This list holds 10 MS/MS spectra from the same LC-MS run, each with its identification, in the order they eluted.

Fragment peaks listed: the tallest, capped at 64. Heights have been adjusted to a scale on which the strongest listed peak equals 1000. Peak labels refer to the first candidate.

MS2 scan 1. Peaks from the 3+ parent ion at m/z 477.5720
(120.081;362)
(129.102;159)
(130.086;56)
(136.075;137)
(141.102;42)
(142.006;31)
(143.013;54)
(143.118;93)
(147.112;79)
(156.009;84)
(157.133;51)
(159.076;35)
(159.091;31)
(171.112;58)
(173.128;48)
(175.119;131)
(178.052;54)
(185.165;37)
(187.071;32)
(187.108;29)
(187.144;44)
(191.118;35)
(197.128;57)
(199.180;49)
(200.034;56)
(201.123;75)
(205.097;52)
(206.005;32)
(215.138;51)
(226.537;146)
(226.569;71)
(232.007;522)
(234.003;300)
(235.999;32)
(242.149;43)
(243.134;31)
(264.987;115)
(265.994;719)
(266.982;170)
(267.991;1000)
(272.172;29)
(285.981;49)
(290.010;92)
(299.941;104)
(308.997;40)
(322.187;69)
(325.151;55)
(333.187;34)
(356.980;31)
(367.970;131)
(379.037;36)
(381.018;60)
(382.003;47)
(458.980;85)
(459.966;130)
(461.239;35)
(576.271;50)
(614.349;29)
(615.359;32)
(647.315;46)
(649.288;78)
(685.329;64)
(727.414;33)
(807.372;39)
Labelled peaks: F immonium 120.08, y1 175.12, y3 333.19, y5 576.27, y6 647.32, b6 685.33
Candidate: HTIFGEVADQASR, probability 0.90
Neutral mass: 1429.694 Da

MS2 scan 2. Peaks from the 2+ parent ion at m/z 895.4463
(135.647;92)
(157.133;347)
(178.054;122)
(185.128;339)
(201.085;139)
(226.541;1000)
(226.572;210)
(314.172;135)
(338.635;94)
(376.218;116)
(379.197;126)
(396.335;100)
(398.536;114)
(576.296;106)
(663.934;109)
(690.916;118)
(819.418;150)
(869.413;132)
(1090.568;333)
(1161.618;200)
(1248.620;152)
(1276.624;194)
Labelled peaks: a2 157.13, b2 185.13, int EA 201.09, b3 314.17, y4 376.22, y6 576.30, y9 819.42, y12 1090.57, y13 1161.62, y14 1276.62
Candidate: AIEAEDAGTLTAAEAASAK, probability 0.90
Neutral mass: 1788.878 Da

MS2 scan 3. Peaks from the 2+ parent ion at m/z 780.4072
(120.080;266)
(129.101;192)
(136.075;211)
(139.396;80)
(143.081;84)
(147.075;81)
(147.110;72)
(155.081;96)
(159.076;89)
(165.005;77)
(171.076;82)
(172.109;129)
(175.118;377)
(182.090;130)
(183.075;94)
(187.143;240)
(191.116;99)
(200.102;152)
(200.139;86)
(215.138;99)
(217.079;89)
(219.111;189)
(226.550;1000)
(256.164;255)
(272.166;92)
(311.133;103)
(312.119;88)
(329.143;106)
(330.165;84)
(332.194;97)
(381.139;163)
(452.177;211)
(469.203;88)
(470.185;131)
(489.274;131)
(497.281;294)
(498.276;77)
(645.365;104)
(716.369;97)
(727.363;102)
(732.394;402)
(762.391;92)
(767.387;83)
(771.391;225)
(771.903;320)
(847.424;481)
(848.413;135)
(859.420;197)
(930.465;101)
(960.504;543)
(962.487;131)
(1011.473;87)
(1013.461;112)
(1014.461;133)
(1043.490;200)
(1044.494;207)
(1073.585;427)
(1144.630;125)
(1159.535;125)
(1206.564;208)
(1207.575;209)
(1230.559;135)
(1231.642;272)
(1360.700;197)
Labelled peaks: int SA 159.08, a2 172.11, y1 175.12, b2-H2O 182.09, b2-NH3 183.08, b2 200.10, int ES 217.08, int GVV 256.16, b3-H2O 311.13, b3-NH3 312.12, b3 329.14, b5-H2O 469.20, b5-NH3 470.19, y4 489.27, y6 645.37, y14²⁺ 716.37, y7 732.39, p-H2O²⁺ 771.39, y8 847.42, y9 960.50, y10 1073.59, y11 1144.63, y12 1231.64, y13 1360.70
Candidate: QAESALLDSGVVTNR, probability 0.99
Neutral mass: 1558.800 Da

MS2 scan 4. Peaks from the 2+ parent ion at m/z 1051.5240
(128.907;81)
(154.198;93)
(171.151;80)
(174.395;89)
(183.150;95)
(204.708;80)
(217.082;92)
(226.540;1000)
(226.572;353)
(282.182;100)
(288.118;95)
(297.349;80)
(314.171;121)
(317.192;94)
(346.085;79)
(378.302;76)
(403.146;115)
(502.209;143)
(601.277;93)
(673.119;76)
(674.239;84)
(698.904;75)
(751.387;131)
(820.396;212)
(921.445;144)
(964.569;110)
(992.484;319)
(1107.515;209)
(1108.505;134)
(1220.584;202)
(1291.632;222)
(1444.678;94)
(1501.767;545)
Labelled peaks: a2 171.15, int DT 217.08, int PIA 282.18, int TGE 288.12, b3 314.17, y3 317.19, int DTGE 403.15, b6 601.28, y15²⁺ 751.39, y8 820.40, y9 921.45, y10 992.48, y11 1107.52, y12 1220.58, y13 1291.63, y15 1501.77
Candidate: VVDTGEPIALDATGPAYDAAR, probability 0.90
Neutral mass: 2101.033 Da

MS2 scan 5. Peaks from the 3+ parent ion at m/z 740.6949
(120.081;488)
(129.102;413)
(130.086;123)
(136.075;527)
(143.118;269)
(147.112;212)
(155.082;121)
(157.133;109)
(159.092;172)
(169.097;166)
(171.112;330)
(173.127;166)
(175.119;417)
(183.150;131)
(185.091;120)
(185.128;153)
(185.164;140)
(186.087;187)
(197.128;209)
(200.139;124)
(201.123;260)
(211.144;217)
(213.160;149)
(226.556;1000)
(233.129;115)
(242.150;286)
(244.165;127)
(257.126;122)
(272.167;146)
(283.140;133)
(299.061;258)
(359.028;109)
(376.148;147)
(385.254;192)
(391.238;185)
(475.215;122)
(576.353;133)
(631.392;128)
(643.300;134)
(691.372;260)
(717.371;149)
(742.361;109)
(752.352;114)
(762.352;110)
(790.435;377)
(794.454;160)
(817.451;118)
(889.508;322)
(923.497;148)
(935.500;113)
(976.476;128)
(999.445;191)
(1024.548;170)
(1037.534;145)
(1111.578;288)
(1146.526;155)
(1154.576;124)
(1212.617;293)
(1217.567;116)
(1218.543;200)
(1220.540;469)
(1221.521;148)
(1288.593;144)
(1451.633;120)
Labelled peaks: F immonium 120.08, Y immonium 136.08, y1 175.12, b3 242.15, y8 999.45, y9 1146.53, y10 1217.57, y11 1288.59, y12 1451.63
Candidate: AAVANAISAYAAFEEVHNSER, probability 0.90
Neutral mass: 2219.063 Da

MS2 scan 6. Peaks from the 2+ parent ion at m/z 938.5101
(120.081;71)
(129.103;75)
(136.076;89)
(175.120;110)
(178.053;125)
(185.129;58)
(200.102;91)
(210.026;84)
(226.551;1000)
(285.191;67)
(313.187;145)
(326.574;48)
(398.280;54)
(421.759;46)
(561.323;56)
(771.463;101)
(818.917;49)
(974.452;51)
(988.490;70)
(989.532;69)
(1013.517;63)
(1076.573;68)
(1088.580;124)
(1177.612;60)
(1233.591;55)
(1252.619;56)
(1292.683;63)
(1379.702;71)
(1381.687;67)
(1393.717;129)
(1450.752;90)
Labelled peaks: y1-H2O 129.10, b3 200.10, a4 285.19, b4 313.19, y5 561.32, y7 771.46, y9 989.53, y10 1076.57, y11 1177.61, y13 1379.70, y14 1450.75
Candidate: AGAILATTTSSMPITELAK, probability 0.99
Neutral mass: 1875.006 Da

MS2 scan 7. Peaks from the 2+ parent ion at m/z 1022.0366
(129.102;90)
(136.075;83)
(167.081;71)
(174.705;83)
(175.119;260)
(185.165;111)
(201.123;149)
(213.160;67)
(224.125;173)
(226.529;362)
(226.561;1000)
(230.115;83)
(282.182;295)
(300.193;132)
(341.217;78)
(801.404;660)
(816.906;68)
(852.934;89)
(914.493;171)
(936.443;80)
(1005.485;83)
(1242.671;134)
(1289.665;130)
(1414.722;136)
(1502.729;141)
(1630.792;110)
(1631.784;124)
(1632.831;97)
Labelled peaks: y1 175.12, int VI-CO 185.17, b2 201.12, int VI 213.16, b3-H2O 282.18, b3 300.19, int NLL 341.22, b8 801.40, y8 914.49, b12 1242.67, y13 1414.72, y15 1630.79, y15+i 1631.78
Candidate: VTVIESGDTNLLPSDLVDR, probability 0.90
Neutral mass: 2042.059 Da

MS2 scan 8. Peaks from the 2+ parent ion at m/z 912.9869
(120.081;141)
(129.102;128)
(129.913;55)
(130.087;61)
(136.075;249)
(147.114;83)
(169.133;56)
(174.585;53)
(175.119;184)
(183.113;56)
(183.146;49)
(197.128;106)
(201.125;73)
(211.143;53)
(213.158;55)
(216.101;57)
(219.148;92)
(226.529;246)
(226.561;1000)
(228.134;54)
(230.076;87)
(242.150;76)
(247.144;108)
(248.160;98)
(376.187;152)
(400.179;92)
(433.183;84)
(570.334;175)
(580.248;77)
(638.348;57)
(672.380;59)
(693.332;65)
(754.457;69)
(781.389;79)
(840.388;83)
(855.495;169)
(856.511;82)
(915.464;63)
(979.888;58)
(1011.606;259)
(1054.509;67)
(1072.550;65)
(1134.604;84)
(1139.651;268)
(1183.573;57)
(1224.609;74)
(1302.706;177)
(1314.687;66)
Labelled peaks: F immonium 120.08, Y immonium 136.08, y1 175.12, a2 219.15, int AGV 228.13, b2 247.14, b3 376.19, y5 570.33, y7 754.46, y8 855.50, y10 1011.61, y12 1139.65, y13 1302.71
Candidate: FVEFYGAGVTALPLANR, probability 0.99
Neutral mass: 1823.959 Da

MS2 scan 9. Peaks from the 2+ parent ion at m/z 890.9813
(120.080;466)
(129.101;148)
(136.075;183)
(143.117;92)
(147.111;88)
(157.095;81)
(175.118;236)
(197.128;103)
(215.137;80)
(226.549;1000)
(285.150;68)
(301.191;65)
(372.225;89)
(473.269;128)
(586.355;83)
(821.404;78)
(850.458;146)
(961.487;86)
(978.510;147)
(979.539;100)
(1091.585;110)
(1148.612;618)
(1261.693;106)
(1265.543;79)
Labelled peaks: F immonium 120.08, a2 129.10, Y immonium 136.08, y1 147.11, b2 157.10, int TL-H2O 197.13, int TL 215.14, y3 301.19, y4 372.23, y5 473.27, y6 586.36, y8 850.46, y9-NH3 961.49, y9 978.51, y10 1091.59, y11 1148.61, y12 1261.69
Candidate: VGFDTLGLQTYLTAGPK, probability 0.99
Neutral mass: 1779.948 Da

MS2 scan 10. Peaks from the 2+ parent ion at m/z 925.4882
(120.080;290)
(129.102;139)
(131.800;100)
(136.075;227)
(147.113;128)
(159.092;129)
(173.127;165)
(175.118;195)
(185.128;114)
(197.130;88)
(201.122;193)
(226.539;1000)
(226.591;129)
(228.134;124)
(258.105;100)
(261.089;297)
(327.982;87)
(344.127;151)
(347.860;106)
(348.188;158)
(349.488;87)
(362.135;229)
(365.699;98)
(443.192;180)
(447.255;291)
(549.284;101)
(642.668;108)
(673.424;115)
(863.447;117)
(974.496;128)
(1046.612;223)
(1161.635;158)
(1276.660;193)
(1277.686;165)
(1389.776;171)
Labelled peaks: y1-H2O 129.10, Y immonium 136.08, y1 147.11, int TV-CO 173.13, int TV 201.12, b2 261.09, b3-H2O 344.13, y3 348.19, b3 362.14, b4-H2O 443.19, y4 447.26, y6 673.42, y9 1046.61, y10 1161.64, y11 1276.66, y12 1389.78
Candidate: METVLDDPYILIVNSK, probability 0.99
Neutral mass: 1848.962 Da

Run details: Sample details: material: tomb wall material. The peptides come from proteins digested with trypsin. Spectra were acquired on Orbitrap Exploris 480.